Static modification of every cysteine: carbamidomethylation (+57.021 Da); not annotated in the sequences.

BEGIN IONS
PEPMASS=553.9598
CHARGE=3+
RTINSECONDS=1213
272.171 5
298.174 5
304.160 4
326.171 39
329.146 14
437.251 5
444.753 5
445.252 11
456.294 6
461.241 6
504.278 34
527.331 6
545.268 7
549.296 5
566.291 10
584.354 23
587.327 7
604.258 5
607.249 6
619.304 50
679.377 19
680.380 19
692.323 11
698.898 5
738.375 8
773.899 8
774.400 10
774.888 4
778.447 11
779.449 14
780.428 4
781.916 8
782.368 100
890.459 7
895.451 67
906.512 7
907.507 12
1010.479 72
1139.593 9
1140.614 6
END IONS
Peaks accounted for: 272.171 -> y2, 456.294 -> y4, 527.331 -> y5, 584.354 -> y6, 738.375 -> y14(2+), 773.899 -> y15(2+), 774.400 -> y15(2+) iso1, 890.459 -> b9, 1139.593 -> y11
Rank 1: LAAQHPGQSWGAAIPR
Estimated confidence: strong, 90%
Modified residues: none | Molecular formula: C74H114N24O20 | Precursor mass error: -3.9 ppm | Explained intensity: 12% | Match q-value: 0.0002 | Protein: Phosphomethylpyrimidine synthase (thiC, Q1D4L3) | Location: 173-188 | Observed mass: 1658.858 Da | Peptide ends: one end was not made by the enzyme | Order not shown by the fragments: A3-H5, P6-S9, A13-I14, P15-R16

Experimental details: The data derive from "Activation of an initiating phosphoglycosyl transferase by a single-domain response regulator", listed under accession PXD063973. Sample species: Myxococcus xanthus DK 1622. Cells grown exponentially in 1% CTT broth; whole-cell SLS lysis, trypsin digest and DIA, or biotin labelling, streptavidin pull-down and on-bead digest with DDA; nanoLC C18, Orbitrap Exploris 480, HCD. Sample conditions: strain: DK1622 background; material: cells. Digest: trypsin. Instrument: Orbitrap Exploris 480; fragmentation: HCD.